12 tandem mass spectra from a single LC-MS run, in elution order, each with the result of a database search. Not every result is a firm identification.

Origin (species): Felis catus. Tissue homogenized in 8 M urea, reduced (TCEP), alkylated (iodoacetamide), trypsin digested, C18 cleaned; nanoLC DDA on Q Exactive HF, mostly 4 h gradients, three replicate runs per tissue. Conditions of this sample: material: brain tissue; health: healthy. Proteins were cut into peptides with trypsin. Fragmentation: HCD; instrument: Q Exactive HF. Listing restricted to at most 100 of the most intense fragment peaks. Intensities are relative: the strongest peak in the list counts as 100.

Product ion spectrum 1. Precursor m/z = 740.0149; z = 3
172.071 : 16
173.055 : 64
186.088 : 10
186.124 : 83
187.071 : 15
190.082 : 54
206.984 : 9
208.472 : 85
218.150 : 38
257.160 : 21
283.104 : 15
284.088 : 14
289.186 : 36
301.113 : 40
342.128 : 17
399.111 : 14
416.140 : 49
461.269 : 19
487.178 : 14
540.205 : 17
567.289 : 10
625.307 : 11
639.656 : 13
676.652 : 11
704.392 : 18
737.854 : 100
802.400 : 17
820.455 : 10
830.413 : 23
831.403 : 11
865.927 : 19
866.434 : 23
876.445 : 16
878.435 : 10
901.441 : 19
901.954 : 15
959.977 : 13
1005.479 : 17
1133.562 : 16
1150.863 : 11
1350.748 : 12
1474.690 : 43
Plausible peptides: {"DGQDAAGKPEDKEGDKDTAAAK as its M+1 isotope": "99%"}
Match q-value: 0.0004
Peaks accounted for: y2 218.150, y3 289.186, y5 461.269, y7 704.392, y9 876.445, y10 1005.479, y11 1133.562, y11^2 567.289, y14 1474.690, y14^2 737.854, y16^2 830.413, y17^2 865.927, y18^2 901.441, b2 173.055, b3 301.113, b4 416.140, b5 487.178, y8-NH3 802.400, b3-H2O 283.104, b3-NH3 284.088, b4-NH3 399.111, b6-H2O 540.205, internal GQ 186.088, internal GK 186.124, internal DA 187.071, internal AGK 257.160, internal PED 342.128, y17^2+i 866.434

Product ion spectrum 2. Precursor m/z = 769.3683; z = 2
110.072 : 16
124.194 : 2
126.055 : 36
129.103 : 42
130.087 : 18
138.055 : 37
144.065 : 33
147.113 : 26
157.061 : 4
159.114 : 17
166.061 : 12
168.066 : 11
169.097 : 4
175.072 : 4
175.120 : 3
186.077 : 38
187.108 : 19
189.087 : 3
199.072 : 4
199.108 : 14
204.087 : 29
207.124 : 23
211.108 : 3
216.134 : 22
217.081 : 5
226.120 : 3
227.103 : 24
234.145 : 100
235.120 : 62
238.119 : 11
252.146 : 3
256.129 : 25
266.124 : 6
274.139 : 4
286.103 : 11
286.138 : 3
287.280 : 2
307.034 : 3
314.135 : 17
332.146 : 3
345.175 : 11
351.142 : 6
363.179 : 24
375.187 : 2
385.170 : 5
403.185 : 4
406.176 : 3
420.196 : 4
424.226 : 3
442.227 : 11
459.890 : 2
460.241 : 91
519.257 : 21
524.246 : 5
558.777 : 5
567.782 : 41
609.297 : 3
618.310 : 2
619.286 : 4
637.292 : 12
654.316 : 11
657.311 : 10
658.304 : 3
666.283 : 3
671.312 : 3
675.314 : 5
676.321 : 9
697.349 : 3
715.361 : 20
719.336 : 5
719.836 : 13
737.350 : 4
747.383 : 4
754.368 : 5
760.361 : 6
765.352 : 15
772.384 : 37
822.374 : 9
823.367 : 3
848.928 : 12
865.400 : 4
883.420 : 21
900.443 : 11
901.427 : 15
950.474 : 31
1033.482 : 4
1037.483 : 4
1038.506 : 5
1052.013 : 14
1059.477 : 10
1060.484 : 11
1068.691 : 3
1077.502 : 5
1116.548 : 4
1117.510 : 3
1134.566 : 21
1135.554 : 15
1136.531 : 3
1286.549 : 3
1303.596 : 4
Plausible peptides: {"VSSEPHQGPGTPESK as its M+1 isotope": "99%"}
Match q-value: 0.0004
Peaks accounted for: y1 147.113, y2 234.145, y4 460.241, y6 618.310, y7 715.361, y8 772.384, y9 900.443, y10^2 519.257, y11 1134.566, y11^2 567.782, y14^2 719.336, b2 187.108, b3 274.139, b4 403.185, b6 637.292, b7 765.352, b8 822.374, b11 1077.502, b13 1303.596, y1-H2O 129.103, y1-NH3 130.087, y2-H2O 216.134, y3-H2O 345.175, y4-H2O 442.227, y7-H2O 697.349, y8-H2O 754.368, y9-NH3 883.420, y11-H2O 1116.548, y11-H2O^2 558.777, b2-H2O 169.097, b3-H2O 256.129, b4-H2O 385.170, b6-H2O 619.286, b9-H2O 901.427, b11-H2O 1059.477, a2 159.114, a4 375.187, a6 609.297, p-NH3^2 760.361, internal SS-H2O 157.061, internal SS 175.072, internal SE-CO 189.087, internal SE-H2O 199.072, internal TP 199.108, internal PH-CO 207.124, internal SE 217.081, internal EP 227.103, internal PH 235.120, internal HQ 266.124, internal SEP 314.135, internal PHQ 363.179, internal PHQG 420.196, imm(H) 110.072, y14^2+i 719.836, b11-H2O+i 1060.484

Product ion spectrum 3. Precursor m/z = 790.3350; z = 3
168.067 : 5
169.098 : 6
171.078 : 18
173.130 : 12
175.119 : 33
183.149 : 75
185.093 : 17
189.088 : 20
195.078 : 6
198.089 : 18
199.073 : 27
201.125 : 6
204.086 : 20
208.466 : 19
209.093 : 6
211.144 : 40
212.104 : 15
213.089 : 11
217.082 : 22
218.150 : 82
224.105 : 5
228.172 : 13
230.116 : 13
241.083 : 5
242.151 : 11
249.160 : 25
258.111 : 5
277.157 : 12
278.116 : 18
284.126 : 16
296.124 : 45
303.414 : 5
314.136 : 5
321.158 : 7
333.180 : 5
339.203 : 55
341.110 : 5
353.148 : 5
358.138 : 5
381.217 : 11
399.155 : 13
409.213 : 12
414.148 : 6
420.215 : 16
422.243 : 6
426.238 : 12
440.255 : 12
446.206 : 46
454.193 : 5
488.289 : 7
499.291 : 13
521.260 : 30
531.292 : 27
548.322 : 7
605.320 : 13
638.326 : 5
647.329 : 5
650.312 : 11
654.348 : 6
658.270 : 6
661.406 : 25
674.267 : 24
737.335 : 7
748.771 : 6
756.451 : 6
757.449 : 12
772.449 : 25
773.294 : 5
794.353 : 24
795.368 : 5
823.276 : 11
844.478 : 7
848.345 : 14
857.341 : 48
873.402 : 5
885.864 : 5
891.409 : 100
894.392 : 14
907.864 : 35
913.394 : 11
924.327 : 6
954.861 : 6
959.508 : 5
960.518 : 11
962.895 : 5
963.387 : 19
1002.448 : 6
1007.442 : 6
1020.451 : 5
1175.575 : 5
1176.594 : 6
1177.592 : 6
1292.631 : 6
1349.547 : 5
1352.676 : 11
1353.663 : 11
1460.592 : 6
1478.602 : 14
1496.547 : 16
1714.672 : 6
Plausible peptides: {"ESPLQTPADDGSEEPGSETSDAK, carrying a sodium ion in place of a proton (+21.982 Da) at an undetermined site": "90%"}
Peaks accounted for: y2 218.150, y3 333.180, y4 420.215, y5 521.260, y6 650.312, y7 737.335, y8 794.353, y9 891.409, y9^2 446.206, y10 1020.451, y13^2 658.270, y15^2 773.294, y17^2 857.341, y18^2 907.864, b2 217.082, b3 314.136, b13 1349.547, b14 1478.602, y2-NH3 201.125, y9-H2O 873.402, y10-H2O 1002.448, y17-H2O^2 848.345, y19-H2O^2 962.895, y19-NH3^2 963.387, b2-H2O 199.073, b3-H2O 296.124, b4-H2O 409.213, b6-H2O 638.326, b14-H2O 1460.592, a2 189.088, internal PA 169.098, internal PL-CO 183.149, internal SP 185.093, internal PL 211.144, internal QT-H2O 212.104, internal QT 230.116, internal LQ 242.151, internal PAD 284.126, internal PLQ 339.203, internal PADD 399.155, internal SPLQ 426.238, internal PLQT 440.255

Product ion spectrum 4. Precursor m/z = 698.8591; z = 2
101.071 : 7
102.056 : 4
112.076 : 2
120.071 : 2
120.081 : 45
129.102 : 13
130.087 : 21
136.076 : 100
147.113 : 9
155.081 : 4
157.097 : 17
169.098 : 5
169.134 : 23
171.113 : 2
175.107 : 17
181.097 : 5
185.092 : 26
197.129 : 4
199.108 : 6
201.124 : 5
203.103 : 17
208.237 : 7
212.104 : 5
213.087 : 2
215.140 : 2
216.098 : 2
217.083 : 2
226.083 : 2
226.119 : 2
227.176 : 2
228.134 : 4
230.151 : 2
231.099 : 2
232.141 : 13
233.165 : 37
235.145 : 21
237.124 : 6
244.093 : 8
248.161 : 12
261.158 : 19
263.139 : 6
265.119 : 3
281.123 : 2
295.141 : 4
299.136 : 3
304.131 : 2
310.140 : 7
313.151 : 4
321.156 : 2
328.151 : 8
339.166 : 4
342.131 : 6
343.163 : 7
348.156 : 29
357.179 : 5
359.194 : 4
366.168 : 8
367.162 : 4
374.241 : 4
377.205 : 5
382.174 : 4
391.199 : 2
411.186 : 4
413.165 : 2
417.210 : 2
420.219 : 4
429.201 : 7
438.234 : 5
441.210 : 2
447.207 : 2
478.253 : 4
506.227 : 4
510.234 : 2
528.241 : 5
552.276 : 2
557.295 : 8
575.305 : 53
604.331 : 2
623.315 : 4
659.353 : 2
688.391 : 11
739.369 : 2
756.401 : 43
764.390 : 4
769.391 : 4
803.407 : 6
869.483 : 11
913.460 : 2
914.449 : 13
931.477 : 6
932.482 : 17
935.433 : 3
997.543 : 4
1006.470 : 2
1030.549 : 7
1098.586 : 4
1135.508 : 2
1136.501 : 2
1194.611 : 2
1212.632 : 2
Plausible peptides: {"TTYVQDIPTETK as its M+1 isotope": "99%"}
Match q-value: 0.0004
Peaks accounted for: y1 147.113, y2 248.161, y3 377.205, y4 478.253, y5 575.305, y6 688.391, y7 803.407, y8 931.477, y9 1030.549, b2 203.103, b3 366.168, y1-H2O 129.102, y1-NH3 130.087, y2-H2O 230.151, y3-H2O 359.194, y5-H2O 557.295, y8-H2O 913.460, y8-NH3 914.449, b2-H2O 185.092, b3-H2O 348.156, a2 175.107, internal PT-CO 171.113, internal PT-H2O 181.097, internal PT 199.108, internal TE-H2O 213.087, internal QD-CO 216.098, internal VQ 228.134, internal TE 231.099, internal YV-CO 235.145, internal TY-CO 237.124, internal QD 244.093, internal YV 263.139, internal TY 265.119, internal PTE-H2O 310.140, internal PTE 328.151, internal VQD 343.163, internal QDI 357.179, internal YVQ 391.199, internal PTET 429.201, internal YVQD 506.227, imm(Q) 101.071, imm(E) 102.056, imm(Y) 136.076, y8+i 932.482

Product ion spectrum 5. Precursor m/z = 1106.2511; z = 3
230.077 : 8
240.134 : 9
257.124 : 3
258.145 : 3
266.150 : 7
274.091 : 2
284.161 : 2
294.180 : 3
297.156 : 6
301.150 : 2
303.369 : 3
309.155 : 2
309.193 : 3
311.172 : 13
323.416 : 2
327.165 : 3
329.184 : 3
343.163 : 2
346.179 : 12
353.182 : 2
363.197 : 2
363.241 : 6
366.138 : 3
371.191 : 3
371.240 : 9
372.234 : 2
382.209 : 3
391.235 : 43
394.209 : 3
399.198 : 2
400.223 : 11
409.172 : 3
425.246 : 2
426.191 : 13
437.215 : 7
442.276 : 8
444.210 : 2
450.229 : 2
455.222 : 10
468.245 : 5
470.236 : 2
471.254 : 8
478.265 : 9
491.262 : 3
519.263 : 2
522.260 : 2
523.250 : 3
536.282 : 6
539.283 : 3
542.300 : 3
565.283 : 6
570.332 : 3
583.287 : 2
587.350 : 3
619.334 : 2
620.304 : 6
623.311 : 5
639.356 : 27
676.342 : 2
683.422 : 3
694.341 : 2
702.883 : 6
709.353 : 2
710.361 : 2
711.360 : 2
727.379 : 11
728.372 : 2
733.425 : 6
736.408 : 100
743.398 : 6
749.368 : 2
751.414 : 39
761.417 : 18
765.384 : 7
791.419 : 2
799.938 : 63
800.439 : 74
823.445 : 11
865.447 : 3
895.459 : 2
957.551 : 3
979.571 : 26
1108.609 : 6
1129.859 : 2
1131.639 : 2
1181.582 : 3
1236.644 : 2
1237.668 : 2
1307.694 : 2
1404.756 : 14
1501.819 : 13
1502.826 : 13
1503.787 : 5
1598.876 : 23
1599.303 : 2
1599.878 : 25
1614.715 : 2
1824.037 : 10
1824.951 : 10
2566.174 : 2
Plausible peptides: {"SAVAAAQQPQTQPAAAPQPPPAQEPAQIQAPVR as its M+2 isotope": "65%", "SAVAAAQQPQTQPAAAPQ[Deamidated]PPPAQEPAQIQAPVR as its M+1 isotope": "30%"}
The 1 Da shift has two readings: isotope or deamidation.
Peaks accounted for for the leading candidate: y3 371.240, y4 442.276, y5 570.332, y6 683.422, y9 979.571, y10 1108.609, y12 1307.694, y13 1404.756, y13^2 702.883, y14 1501.819, y14^2 751.414, y15 1598.876, y15^2 799.938, b3 258.145, b4 329.184, b5 400.223, b6 471.254, b8 727.379, b12 1181.582, y4-NH3 425.246, y15-NH3^2 791.419, b3-H2O 240.134, b4-H2O 311.172, b5-H2O 382.209, b8-H2O 709.353, b8-NH3 710.361, internal PPA 266.150, internal QPA 297.156, internal PQT-H2O 309.155, internal PQT 327.165, internal APQP 394.209, internal AAQQ 399.198, internal QPQT 455.222, internal PPPAQ 491.262, internal PPAQE 523.250, internal PAAAPQ 536.282, internal PPPAQE 620.304, b8-NH3+i 711.360, y15^2+i 800.439, y14+i 1502.826, y15+i 1599.878

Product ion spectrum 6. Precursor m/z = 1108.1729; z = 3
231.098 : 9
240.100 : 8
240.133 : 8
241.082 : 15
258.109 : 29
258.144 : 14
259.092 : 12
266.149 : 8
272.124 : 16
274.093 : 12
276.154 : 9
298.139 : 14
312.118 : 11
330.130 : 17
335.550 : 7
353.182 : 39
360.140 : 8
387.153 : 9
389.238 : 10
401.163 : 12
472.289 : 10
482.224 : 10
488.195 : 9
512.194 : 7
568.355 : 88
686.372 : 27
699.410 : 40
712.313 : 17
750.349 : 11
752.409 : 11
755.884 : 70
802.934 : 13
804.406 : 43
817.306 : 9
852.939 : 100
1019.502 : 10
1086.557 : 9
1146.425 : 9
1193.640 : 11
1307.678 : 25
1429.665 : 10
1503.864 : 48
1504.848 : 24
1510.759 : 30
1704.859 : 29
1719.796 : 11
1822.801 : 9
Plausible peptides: {"TEEQEAEAEEAEAAEPPPPETAVETPAELEK as its M+1 isotope": "90%"}
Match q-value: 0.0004
Peaks accounted for: y2 276.154, y3 389.238, y6 686.372, y10 1086.557, y14 1510.759, y14^2 755.884, y15^2 804.406, y16 1704.859, y16^2 852.939, b2 231.098, b3 360.140, b4 488.195, b7 817.306, b10 1146.425, y2-H2O 258.144, internal EE-H2O 241.082, internal EQ 258.109, internal EE 259.092, internal AEA 272.124, internal AEP 298.139, internal EAE-H2O 312.118, internal EAE 330.130, internal EEQ 387.153, internal EAEA 401.163

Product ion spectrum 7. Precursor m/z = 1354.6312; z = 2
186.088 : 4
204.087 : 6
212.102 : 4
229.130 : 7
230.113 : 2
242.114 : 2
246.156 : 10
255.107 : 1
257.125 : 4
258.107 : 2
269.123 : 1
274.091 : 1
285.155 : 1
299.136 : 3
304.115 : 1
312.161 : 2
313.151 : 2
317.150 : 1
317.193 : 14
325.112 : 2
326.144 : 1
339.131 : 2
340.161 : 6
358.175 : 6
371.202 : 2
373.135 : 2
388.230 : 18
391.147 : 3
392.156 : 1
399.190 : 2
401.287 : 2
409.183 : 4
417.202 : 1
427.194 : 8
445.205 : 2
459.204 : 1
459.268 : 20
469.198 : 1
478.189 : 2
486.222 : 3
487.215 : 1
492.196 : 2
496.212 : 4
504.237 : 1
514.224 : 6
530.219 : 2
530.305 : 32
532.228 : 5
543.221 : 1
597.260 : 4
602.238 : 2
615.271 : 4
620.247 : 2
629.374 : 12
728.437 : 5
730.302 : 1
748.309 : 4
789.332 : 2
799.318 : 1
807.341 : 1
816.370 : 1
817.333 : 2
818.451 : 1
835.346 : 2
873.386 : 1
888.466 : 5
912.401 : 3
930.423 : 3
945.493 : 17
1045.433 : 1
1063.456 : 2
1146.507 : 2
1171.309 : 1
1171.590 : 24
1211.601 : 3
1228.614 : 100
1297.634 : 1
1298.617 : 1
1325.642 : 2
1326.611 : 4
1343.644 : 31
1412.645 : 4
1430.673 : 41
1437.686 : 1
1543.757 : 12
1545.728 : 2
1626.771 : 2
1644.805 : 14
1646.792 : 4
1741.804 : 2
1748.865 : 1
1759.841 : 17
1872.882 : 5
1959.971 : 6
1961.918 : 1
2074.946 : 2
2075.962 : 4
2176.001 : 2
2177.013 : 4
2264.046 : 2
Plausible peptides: {"GAGATSSTDSLDTLSN[Deamidated]GPEGC[Carbamidomethyl]VVAAAAAR as its M+1 isotope": "90%"}
Peaks accounted for: y2 246.156, y3 317.193, y4 388.230, y5 459.268, y6 530.305, y7 629.374, y8 728.437, y9 888.466, y10 945.493, y12 1171.590, y13 1228.614, y14 1343.644, y15 1430.673, y16 1543.757, y17 1644.805, y18 1759.841, y20 1959.971, y22 2176.001, b3 186.088, b4 257.125, b5 358.175, b6 445.205, b9 748.309, b10 835.346, b12 1063.456, y2-NH3 229.130, y4-NH3 371.202, y13-NH3 1211.601, y14-NH3 1326.611, y15-H2O 1412.645, y18-H2O 1741.804, b5-H2O 340.161, b6-H2O 427.194, b7-H2O 514.224, b8-H2O 615.271, b9-H2O 730.302, b10-H2O 817.333, b11-H2O 930.423, b12-H2O 1045.433, b13-H2O 1146.507, internal GAT-H2O 212.102, internal GAT 230.113, internal AAAA 285.155, internal STD 304.115, internal SSTD 391.147, internal TDSL 417.202, internal PEGC[Carbamidomethyl]V 543.221, y22+i 2177.013

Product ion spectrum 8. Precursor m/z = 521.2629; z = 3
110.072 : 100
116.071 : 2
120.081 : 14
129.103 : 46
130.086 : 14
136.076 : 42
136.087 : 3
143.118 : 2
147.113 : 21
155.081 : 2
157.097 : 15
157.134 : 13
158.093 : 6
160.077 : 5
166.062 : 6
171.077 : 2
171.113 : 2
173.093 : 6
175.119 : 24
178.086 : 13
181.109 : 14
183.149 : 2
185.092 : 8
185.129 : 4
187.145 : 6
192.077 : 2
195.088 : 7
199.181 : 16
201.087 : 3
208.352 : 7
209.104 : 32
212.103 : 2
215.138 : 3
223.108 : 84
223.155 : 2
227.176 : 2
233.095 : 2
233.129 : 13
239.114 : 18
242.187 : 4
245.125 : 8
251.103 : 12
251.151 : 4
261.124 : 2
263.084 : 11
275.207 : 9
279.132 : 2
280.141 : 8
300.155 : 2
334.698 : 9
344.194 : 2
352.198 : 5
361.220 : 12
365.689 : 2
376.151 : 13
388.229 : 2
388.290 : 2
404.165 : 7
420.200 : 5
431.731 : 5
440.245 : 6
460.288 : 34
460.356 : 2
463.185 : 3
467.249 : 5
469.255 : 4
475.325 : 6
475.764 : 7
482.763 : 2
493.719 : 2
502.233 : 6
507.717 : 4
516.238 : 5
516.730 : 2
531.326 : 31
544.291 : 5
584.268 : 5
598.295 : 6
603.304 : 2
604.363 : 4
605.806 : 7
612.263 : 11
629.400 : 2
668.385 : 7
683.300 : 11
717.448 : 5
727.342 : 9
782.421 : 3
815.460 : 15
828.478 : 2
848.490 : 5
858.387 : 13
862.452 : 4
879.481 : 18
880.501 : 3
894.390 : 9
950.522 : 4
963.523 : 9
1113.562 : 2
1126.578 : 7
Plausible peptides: {"C[Pyro-carbamidomethyl]FLAHAPNHAVVSR": "70%"}
Peaks accounted for: y1 175.119, y3 361.220, y4 460.288, y5 531.326, y6 668.385, y6^2 334.698, y7 782.421, y8 879.481, y8^2 440.245, y9 950.522, y9^2 475.764, y10^2 544.291, b3 404.165, b5 612.263, b6 683.300, b8 894.390, y1-NH3 158.093, y2-NH3 245.125, y3-NH3 344.194, y8-NH3 862.452, y8-NH3^2 431.731, y9-NH3^2 467.249, b9-NH3^2 507.717, a2 263.084, a5 584.268, internal AHA 280.141, internal HAPN 420.200, internal FLAH 469.255, imm(H) 110.072, imm(F) 120.081

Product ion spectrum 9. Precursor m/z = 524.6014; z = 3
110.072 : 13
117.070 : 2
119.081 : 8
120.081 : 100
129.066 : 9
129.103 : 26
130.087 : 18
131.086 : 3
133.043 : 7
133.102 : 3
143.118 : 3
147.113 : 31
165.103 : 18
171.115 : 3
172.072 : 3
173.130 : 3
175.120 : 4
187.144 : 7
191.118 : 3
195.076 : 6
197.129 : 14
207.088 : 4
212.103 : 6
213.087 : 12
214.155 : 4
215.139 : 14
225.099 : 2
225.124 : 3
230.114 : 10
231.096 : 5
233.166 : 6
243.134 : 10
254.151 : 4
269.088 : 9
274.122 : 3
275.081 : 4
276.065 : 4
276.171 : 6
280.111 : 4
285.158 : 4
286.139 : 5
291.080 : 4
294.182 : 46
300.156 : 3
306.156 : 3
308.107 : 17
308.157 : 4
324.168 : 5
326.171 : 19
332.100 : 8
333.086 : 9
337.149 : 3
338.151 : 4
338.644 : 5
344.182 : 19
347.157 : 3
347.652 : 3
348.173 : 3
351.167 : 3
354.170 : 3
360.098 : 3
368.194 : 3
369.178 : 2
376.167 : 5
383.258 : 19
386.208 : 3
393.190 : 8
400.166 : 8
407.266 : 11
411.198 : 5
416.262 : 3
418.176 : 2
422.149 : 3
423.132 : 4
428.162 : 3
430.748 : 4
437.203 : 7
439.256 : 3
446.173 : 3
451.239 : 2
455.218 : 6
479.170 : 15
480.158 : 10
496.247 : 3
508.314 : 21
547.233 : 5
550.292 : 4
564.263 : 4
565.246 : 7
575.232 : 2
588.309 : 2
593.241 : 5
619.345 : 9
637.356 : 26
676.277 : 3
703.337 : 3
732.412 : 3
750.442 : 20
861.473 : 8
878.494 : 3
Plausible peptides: {"FC[Carbamidomethyl]N[Deamidated]GLTQIETLFK": "90%"}
Precursor mass error: +7.8 ppm
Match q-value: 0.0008
Peaks accounted for: y1 147.113, y2 294.182, y3 407.266, y4 508.314, y5 637.356, y6 750.442, y7 878.494, b2 308.107, b3 423.132, b4 480.158, b5 593.241, y1-H2O 129.103, y1-NH3 130.087, y2-H2O 276.171, y5-H2O 619.345, y7-NH3 861.473, y7-H2O^2 430.748, b5-H2O 575.232, b6-H2O 676.277, a2 280.111, a5 565.246, internal LT-CO 187.144, internal LT-H2O 197.129, internal TQ-H2O 212.103, internal ET-H2O 213.087, internal LT 215.139, internal IE-H2O 225.124, internal TQ 230.114, internal ET 231.096, internal IE 243.134, internal C[Carbamidomethyl]N[Deamidated] 276.065, internal N[Deamidated]GL 286.139, internal IET-H2O 326.171, internal C[Carbamidomethyl]N[Deamidated]G 333.086, internal IET 344.182, internal C[Carbamidomethyl]N[Deamidated]GL 446.173, imm(F) 120.081, imm(C(cam)) 133.043

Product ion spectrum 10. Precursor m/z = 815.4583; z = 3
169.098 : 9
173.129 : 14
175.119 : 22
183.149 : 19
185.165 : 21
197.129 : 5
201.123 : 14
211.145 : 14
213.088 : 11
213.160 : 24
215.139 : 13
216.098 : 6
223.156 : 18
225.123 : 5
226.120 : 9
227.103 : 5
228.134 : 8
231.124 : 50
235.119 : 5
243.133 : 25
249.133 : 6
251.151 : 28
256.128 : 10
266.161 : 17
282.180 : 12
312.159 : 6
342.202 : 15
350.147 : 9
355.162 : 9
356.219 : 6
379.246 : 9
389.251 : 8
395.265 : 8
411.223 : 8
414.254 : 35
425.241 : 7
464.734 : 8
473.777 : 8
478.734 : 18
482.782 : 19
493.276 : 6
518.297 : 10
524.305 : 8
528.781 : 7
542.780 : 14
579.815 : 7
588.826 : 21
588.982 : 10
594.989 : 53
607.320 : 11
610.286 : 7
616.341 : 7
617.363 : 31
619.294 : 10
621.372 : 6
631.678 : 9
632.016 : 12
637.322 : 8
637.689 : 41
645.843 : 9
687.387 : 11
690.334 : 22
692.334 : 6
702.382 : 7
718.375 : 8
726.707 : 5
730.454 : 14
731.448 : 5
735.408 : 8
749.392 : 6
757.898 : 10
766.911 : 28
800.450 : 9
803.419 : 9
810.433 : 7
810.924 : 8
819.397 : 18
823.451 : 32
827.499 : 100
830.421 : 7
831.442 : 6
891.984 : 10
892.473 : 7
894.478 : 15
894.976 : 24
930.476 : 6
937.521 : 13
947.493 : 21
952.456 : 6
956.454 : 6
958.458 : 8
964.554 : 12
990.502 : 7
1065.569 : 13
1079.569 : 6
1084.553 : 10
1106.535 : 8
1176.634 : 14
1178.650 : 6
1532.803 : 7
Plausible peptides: {"VLELSIPASPEQIQHLAGAIAER as its M+2 isotope": "99%"}
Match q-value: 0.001
Peaks accounted for: y1 175.119, y6 616.341, y7 687.387, y8 800.450, y9 937.521, y10 1065.569, y11 1178.650, y13^2 718.375, y14 1532.803, y14^2 766.911, y15^2 810.433, y17^2 894.478, b2 213.160, b3 342.202, y14-H2O^2 757.898, b5-H2O 524.305, a2 185.165, y17^2+i 894.976

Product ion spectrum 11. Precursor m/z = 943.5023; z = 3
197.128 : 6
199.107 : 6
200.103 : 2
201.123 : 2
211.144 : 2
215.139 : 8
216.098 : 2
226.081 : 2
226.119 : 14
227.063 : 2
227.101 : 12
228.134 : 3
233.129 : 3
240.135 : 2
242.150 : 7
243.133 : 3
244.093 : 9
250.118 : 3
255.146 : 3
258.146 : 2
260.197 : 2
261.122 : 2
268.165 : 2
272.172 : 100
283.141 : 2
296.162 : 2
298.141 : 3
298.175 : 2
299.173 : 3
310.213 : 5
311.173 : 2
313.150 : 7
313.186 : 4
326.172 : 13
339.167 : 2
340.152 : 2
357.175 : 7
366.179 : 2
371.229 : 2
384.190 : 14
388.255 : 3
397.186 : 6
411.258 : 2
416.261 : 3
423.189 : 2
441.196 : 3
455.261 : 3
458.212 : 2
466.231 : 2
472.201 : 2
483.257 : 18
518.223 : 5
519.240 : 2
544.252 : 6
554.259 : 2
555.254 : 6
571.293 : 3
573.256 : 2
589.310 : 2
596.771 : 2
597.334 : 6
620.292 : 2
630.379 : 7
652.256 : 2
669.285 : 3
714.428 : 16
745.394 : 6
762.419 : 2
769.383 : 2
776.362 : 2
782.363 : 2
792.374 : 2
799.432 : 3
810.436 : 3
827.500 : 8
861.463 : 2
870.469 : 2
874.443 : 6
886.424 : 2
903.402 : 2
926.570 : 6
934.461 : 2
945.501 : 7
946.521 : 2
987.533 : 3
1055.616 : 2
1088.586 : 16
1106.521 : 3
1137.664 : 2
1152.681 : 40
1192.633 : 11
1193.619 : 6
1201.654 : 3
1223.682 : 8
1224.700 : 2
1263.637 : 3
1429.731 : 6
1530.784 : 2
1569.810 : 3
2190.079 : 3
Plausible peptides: {"LTITC[Carbamidomethyl]PTFGDWAQLAPEVLGLQGALR as its M+1 isotope": "85%"}
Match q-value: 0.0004
Peaks accounted for: y4 416.261, y7 714.428, y8 827.500, y9 926.570, y10 1055.616, y11 1152.681, b2 215.139, b5 589.310, b8 934.461, b10 1106.521, b2-H2O 197.128, b3-H2O 310.213, b4-H2O 411.258, b5-H2O 571.293, b7-H2O 769.383

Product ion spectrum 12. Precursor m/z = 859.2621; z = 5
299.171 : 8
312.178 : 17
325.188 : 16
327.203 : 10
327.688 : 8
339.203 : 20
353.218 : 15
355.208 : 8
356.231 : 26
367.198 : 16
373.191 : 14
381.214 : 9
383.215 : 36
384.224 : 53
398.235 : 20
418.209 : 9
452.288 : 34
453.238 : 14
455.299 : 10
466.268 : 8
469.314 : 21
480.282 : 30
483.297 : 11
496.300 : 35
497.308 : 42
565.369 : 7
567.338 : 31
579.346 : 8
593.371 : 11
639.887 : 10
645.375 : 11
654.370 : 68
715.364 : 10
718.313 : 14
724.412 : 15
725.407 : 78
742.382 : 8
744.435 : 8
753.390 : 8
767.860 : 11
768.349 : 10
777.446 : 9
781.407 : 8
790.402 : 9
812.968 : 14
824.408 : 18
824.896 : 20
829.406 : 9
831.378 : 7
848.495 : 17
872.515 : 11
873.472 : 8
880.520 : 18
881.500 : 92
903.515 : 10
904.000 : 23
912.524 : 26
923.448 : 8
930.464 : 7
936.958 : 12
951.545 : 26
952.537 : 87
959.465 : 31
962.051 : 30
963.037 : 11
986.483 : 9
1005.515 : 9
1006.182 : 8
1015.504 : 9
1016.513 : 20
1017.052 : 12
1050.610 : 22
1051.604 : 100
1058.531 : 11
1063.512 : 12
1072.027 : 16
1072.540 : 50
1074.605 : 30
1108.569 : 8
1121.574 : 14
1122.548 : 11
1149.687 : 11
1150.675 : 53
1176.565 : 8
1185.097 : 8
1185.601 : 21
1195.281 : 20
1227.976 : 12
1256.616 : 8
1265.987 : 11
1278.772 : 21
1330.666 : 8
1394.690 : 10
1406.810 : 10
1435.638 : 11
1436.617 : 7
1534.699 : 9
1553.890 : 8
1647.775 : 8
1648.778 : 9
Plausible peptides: {"LLGNVLVC[Carbamidomethyl]VLAHHFGHDFNPQVQAAFQ[Deamidated]KVVAGVANALAHK as its M+1 isotope": "80%", "LLGNVLVC[Carbamidomethyl]VLAHHFGHDFNPQVQAAFQKVVAGVAN[Deamidated]ALAHK as its M+1 isotope": "5%"}
Peaks accounted for for the leading candidate: y3 355.208, y7 724.412, y10 951.545, y11 1050.610, y12 1149.687, y14 1406.810, y15 1553.890, y15^2 777.446, y16^2 812.968, y17^2 848.495, y18^2 912.524, y19^2 962.051, y21^2 1074.605, y31^3 1108.569, y34^3 1227.976, b4 398.235, b5 497.308, b12^2 645.375, b19^2 1072.540, b19^3 715.364, b21^2 1185.097, b21^3 790.402, b27^3 1005.515, y18-NH3^2 904.000, b4-NH3 381.214, b5-NH3 480.282, b6-NH3 593.371, a5 469.314, internal VQA 299.171, internal PQV 325.188, internal NVL 327.203, internal LVC[Carbamidomethyl] 373.191, internal LGNV 384.224, internal QAAF 418.209, y11+i 1051.604, b21^2+i 1185.601